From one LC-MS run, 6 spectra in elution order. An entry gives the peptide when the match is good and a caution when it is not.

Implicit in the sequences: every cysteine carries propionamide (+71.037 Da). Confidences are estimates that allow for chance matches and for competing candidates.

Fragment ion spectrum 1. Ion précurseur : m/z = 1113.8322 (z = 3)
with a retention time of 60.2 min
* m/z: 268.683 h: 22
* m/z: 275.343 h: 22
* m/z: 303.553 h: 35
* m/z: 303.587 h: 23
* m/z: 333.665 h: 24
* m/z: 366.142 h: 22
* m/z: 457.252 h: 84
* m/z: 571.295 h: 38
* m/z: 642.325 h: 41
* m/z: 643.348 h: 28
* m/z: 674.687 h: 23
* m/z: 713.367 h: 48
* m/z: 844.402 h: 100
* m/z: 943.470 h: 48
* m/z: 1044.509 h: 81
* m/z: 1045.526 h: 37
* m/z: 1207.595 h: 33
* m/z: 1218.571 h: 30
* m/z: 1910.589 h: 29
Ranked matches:
#1 SDPSGTCSLHTAASTLEDDGNYTVMAANPQGR picked at isotope +2	fairly high, 85%
Modifications: only the fixed ones
Chemical formula: C135H213N41O54S2
Residues whose order the peaks leave open: S1-N21, P29-R32
Peak labels:
844.402 y8
457.252 y4
1044.509 y10
943.470 y9
713.367 y7
642.325 y6
571.295 y5
1207.595 y11

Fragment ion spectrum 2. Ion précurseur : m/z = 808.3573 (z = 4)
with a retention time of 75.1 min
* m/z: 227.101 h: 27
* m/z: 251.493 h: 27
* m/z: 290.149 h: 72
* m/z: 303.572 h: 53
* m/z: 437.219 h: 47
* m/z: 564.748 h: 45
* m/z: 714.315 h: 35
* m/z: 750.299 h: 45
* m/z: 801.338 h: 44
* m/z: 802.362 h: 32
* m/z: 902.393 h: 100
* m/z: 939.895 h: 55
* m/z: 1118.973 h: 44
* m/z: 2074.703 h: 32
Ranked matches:
#1 AAFFVTLDETEQGYREEDPETSMDSYAK picked at isotope +1	low, 45%
#2 AAFFVTLDETEQ[Deamidated]GYREEDPETSMDSYAK	very low, 15%
The 1 Da shift has two readings: isotope or deamidation.
Peak labels under the best match:
902.393 y8
290.149 b3
437.219 b4
564.748 y10++
801.338 y7
714.315 y6
227.101 internal-PE

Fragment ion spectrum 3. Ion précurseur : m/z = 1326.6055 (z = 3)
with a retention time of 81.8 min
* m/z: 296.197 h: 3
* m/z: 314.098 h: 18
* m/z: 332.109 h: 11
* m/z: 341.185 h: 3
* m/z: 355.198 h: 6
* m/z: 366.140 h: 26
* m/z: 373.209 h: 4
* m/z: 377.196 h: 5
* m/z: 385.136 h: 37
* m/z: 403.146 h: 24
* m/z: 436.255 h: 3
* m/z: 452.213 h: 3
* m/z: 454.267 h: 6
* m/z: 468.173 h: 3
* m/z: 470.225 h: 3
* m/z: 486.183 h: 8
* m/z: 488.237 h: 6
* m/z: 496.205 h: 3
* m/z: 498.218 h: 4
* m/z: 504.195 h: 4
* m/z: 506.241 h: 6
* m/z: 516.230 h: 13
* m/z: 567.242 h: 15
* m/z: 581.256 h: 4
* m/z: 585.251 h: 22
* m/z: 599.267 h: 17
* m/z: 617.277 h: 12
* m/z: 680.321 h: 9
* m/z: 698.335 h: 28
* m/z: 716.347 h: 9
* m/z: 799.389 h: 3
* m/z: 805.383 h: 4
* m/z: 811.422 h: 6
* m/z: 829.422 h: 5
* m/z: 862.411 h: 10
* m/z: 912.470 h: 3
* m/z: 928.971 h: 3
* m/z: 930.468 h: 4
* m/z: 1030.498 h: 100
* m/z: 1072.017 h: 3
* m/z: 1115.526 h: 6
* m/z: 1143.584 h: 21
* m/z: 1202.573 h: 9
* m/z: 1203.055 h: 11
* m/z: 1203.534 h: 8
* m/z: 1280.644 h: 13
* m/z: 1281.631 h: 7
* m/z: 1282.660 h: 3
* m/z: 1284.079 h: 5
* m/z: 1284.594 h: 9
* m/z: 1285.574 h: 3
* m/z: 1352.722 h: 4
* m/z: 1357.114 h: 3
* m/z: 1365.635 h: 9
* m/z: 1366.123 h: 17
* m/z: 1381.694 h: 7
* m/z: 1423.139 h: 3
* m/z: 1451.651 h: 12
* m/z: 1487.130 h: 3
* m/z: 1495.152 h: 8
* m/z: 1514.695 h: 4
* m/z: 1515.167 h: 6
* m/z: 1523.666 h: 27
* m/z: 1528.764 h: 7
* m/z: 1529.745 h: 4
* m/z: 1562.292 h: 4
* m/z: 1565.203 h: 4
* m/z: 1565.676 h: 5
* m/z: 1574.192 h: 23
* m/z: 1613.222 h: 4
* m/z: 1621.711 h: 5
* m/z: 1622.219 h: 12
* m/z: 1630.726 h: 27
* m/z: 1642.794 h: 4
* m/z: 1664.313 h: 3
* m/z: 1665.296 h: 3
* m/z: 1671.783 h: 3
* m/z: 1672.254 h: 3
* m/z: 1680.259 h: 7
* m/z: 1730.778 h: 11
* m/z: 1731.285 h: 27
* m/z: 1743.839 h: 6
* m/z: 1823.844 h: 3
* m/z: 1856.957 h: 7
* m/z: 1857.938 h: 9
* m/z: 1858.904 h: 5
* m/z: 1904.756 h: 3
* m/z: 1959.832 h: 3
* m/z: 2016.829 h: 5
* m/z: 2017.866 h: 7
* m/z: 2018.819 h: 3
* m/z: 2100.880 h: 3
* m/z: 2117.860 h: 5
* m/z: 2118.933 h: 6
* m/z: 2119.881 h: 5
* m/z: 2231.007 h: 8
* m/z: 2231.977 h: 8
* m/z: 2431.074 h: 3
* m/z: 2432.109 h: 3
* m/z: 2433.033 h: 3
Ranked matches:
#1 DESAITVLTGSGDYYCSGNDLTNFTHLPAGGLEEMAR picked at isotope +2	high, 99%
Modifications: only the fixed ones
Chemical formula: C169H259N45O62S2
Residues whose order the peaks leave open: D1-S3, G18-D20, P28-A29, G31-E33, M35-R37
Peak labels:
1030.498 y10
385.136 b4-H2O
698.335 b7-H2O
1731.285 y32++ iso1
1523.666 y28++
1630.726 y30++
403.146 b4
1574.192 y29++
1143.584 y11
314.098 b3-H2O
599.267 b6-H2O
1280.644 y12
516.230 b5
1622.219 y30-NH3++
617.277 b6
1451.651 y26++
1730.778 y32++
332.109 b3
862.411 y8
1365.635 y24++
1202.573 y22++
716.347 b7
1495.152 y27++
1381.694 y13
1680.259 y31++
1856.957 y17
1528.764 y14
1115.526 y21++
488.237 y4-H2O
1515.167 y28-NH3++
506.241 y4
811.422 b8-H2O
1743.839 y16
377.196 y3
1565.676 y29-NH3++
1284.079 y23++
1621.711 y30-H2O++
2119.881 b20
829.422 b8
1565.203 y29-H2O++
930.468 b9
1642.794 y15
805.383 y7
498.218 b5-H2O
373.209 internal-SAIT
912.470 b9-H2O
928.971 y17++
1072.017 y20++
1671.783 y31-NH3++
1423.139 y25++
1357.114 y24-NH3++

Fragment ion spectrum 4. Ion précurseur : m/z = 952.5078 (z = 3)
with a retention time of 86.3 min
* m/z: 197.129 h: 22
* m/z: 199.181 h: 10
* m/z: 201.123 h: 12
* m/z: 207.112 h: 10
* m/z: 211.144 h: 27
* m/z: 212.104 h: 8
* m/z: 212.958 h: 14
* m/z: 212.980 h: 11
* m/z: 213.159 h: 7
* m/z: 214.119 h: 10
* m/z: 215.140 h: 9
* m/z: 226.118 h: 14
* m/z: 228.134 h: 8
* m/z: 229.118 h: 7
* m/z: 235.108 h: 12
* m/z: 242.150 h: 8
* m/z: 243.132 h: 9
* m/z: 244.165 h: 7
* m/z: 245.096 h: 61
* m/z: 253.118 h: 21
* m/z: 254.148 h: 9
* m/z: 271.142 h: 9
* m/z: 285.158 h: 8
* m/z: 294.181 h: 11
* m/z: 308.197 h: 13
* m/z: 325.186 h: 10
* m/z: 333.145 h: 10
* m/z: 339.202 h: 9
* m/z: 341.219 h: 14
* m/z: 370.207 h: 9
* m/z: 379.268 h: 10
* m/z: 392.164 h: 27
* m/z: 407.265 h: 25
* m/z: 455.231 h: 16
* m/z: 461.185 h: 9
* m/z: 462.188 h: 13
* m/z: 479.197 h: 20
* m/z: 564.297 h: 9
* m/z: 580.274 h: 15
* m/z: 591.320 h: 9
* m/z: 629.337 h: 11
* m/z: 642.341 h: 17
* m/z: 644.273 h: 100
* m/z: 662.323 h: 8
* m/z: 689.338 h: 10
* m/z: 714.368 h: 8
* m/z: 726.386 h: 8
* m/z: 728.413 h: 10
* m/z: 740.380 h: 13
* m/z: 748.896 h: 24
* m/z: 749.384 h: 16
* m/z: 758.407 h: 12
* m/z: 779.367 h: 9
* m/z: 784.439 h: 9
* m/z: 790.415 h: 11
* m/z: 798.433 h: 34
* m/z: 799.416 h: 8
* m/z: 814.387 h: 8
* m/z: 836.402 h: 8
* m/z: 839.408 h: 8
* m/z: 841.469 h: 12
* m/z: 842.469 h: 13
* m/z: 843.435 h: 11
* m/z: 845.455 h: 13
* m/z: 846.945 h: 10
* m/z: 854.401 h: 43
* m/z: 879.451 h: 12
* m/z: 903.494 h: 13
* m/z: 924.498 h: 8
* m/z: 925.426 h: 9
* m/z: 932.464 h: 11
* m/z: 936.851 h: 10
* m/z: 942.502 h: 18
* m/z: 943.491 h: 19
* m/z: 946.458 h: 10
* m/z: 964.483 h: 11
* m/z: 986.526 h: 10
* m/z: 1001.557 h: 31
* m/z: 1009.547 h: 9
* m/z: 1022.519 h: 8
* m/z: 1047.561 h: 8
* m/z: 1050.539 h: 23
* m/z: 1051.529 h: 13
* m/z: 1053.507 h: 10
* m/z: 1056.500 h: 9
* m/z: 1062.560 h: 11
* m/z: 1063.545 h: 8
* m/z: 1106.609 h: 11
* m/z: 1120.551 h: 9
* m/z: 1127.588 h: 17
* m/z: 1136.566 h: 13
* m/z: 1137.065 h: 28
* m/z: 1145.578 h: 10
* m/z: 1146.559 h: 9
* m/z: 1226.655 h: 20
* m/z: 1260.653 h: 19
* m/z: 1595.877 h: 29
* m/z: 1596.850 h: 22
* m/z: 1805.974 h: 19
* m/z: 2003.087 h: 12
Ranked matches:
#1 KYSHLVDVGQVGVNVPIPVPLPM[Oxidation]FSF	fairly high, 95%
Modifications: oxidation on M23
Chemical formula: C135H207N31O35S
Residues whose order the peaks leave open: K1-L5, G9-Q10, V13-N14, P18-V19, P20-L21, P22-F24, S25-F26
Peak labels:
644.273 y5
854.401 y7
798.433 b15++
1001.557 b19++
1595.877 b15
392.164 internal-PM[Oxidation]F
407.265 internal-VPIP
748.896 b14++
1050.539 y9
253.118 y2
479.197 internal-PM[Oxidation]FS
1226.655 b11
1805.974 b17
1260.653 y11
942.502 b8
1127.588 b10
642.341 b12++
455.231 internal-PLPM[Oxidation]
580.274 y5-CH4SO
903.494 b17++
308.197 internal-PIP
740.380 b14-NH3++
235.108 y2-H2O
629.337 b5
294.181 internal-PVP
843.435 b7
1106.609 b21++
790.415 y7-CH4SO
846.945 b16++
728.413 b6
370.207 internal-VGVN
564.297 b10++
271.142 internal-GVN
836.402 y7-H2O
924.498 b8-H2O

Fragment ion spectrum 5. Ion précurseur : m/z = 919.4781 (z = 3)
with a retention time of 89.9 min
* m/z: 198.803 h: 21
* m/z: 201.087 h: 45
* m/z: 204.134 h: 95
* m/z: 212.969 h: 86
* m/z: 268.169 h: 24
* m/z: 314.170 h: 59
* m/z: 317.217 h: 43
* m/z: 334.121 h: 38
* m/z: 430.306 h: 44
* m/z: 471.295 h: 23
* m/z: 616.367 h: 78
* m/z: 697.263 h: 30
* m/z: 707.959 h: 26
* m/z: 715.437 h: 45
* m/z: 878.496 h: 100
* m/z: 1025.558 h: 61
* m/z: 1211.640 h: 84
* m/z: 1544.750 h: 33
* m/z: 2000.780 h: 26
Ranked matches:
#1 EALLNGLVATEVWM[Oxidation]WFYVGEIIGK picked at isotope +2	low, 40%
#2 EALLN[Deamidated]GLVATEVWM[Oxidation]WFYVGEIIGK picked at isotope +1	low, 40%
#3 EALLNGLVATEVW[Oxidation]MWFYVGEIIGK picked at isotope +2	very low, 5%
Peak labels under the best match:
878.496 y8
204.134 y2
1211.640 y10
616.367 y6
1025.558 y9
314.170 b3
201.087 b2
715.437 y7
430.306 y4
317.217 y3
334.121 internal-WM[Oxidation]
1544.750 y12

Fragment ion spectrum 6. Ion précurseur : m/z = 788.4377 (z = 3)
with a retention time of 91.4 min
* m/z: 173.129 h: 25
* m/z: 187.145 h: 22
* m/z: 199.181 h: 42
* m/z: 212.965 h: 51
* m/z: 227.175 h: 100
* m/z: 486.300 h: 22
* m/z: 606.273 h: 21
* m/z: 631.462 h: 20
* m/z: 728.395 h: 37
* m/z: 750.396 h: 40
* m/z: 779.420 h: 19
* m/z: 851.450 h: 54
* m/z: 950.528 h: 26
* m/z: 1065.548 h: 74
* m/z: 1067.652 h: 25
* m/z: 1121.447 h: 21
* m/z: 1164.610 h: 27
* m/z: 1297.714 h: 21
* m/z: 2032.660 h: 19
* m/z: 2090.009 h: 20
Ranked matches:
#1 LLLPLFGVVDMVDVTEDFLVK picked at isotope +1	fairly high, 90%
Modifications: none
Chemical formula: C112H180N22O31S
Residues whose order the peaks leave open: L3-D10, E16-K21
Peak labels:
227.175 b2
1065.548 y9
851.450 y7
199.181 a2
750.396 y6
1164.610 y10
950.528 y8
1067.652 b10

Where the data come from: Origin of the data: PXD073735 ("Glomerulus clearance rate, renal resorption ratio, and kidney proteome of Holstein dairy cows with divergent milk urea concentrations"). The sample was prepared from Bos taurus. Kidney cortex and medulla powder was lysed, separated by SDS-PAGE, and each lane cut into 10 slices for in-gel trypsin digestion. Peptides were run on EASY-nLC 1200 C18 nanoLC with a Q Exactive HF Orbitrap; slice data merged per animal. The sample: strain: German Holstein; material: kidney cortex and medulla; medium: total mixed ration, 15% crude protein. For digestion, trypsin was used. Source instrument: Q Exactive HF.